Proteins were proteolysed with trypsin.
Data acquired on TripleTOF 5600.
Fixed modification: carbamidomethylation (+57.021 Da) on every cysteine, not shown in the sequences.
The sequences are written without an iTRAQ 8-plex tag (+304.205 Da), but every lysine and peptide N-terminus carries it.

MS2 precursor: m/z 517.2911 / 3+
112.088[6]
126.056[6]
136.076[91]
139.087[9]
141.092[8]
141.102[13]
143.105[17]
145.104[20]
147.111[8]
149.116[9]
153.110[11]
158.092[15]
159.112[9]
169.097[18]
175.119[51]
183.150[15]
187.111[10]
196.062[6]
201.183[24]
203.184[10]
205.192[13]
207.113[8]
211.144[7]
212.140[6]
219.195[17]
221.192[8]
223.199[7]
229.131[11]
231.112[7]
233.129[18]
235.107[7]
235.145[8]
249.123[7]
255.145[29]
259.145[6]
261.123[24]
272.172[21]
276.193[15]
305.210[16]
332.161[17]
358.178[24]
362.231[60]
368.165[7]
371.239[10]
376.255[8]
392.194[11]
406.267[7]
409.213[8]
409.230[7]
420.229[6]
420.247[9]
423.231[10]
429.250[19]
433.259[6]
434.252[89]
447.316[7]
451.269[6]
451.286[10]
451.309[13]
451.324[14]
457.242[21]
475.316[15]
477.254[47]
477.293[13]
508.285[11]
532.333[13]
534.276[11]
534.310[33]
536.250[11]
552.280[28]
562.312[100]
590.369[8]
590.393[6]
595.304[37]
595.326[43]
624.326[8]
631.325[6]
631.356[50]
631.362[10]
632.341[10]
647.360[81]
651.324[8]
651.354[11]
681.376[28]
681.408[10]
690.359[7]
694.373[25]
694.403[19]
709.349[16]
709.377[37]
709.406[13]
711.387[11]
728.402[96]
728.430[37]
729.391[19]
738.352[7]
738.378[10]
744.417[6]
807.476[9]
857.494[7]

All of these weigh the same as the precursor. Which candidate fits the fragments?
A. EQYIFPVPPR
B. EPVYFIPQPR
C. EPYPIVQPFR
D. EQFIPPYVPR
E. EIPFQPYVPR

Candidate D. Matches (b and y ions) = 4 for A, 3 for B, 3 for C, 9 for D and 6 for E.

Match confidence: firm
Peak annotations:
mz,ion
175.119,y1
272.172,y2
371.239,y3
534.310,y4
631.356,y5
728.402,y6
434.252,b1
562.312,b2
709.377,b3
158.092,y1-17
255.145,y2-17
259.145,y4-17^2
711.387,y6-17
406.267,a1
681.376,a3
358.178,internal-PPY
457.242,internal-PPYV
112.088,imm. R-17
136.076,imm. Y
305.210,whole tag